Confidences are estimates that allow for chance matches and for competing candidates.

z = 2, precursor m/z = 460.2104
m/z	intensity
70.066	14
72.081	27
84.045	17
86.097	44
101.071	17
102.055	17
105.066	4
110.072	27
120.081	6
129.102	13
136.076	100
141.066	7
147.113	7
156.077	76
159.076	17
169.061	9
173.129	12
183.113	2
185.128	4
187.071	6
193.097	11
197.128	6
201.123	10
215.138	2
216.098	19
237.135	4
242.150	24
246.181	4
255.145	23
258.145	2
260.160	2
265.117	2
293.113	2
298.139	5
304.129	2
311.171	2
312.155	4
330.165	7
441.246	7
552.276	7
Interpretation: EGYESVVH
Match confidence: near certain
Other contenders: -
Mods: none | Monoisotopic mass: 918.4083 Da | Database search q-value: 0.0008 | Protein: Phosphatidylinositol-3-phosphatase SAC1 (SAC1, P32368) | Location: 316-323 | Protein's organism: Saccharomyces cerevisiae | Precursor neutral mass: 918.406 Da | Peptide ends: one end was not made by the enzyme | Stretches of unproven order: E1-G2, Y3-E4, S5-V6
Assigned peaks: 136.076 [imm Y] | 156.077 [y1] | 110.072 [imm H] | 72.081 [imm V] | 255.145 [y2] | 84.045 [imm E-H2O] | 102.055 [a1] | 159.076 [a2] | 169.061 [b2-H2O] | 552.276 [y5-H2O] | 441.246 [y4] | 187.071 [b2] | 237.135 [y2-H2O] | 265.117 [int. YE-CO] | 293.113 [int. YE]

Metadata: The sample material stems from Saccharomyces cerevisiae. Conditions of this sample: medium: YPD. Digestion protease: trypsin. MS/MS acquired on Q Exactive HF.